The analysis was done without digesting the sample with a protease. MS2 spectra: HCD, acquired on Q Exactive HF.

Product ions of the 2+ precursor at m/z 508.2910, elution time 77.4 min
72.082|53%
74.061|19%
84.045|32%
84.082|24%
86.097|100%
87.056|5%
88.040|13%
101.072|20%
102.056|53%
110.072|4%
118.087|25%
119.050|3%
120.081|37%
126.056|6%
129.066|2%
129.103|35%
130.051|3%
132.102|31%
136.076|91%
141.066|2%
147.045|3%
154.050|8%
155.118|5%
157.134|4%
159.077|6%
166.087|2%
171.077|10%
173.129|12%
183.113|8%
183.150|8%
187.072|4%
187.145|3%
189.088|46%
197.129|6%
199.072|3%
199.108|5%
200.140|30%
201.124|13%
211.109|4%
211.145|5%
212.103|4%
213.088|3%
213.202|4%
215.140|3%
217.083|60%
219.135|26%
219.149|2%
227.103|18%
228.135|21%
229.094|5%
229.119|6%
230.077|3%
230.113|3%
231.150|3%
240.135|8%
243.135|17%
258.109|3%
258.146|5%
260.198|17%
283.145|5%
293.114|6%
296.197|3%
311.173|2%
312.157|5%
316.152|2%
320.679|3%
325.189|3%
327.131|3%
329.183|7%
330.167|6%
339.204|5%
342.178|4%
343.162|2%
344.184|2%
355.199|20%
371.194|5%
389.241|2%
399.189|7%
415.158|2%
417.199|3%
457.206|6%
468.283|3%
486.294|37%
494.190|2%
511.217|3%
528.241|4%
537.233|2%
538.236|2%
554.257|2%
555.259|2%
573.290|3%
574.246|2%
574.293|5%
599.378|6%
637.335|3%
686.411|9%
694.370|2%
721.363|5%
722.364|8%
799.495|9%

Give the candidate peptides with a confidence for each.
{"SELSLPEKL": "99%"}

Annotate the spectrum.
132.102 (y1+), 260.198 (y2+), 389.241 (y3+), 486.294 (y4+), 599.378 (y5+), 686.411 (y6+), 799.495 (y7+), 217.083 (b2+), 330.167 (b3+), 417.199 (b4+), 468.283 (y4-H2O+), 199.072 (b2-H2O+), 312.157 (b3-H2O+), 399.189 (b4-H2O+), 189.088 (a2+), 355.199 (internal PEK), 84.045 (imm(E-H2O)), 84.082 (imm(K-NH3)), 86.097 (imm(L/I)), 102.056 (imm(E))

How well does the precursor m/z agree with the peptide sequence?
The deviation from the calculated m/z of 508.2871 is +7.6 ppm.

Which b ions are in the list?
b2, b3 and b4.

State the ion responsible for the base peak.
Ion imm(L/I) is the peak at m/z 86.097: the immonium ion of leucine or isoleucine.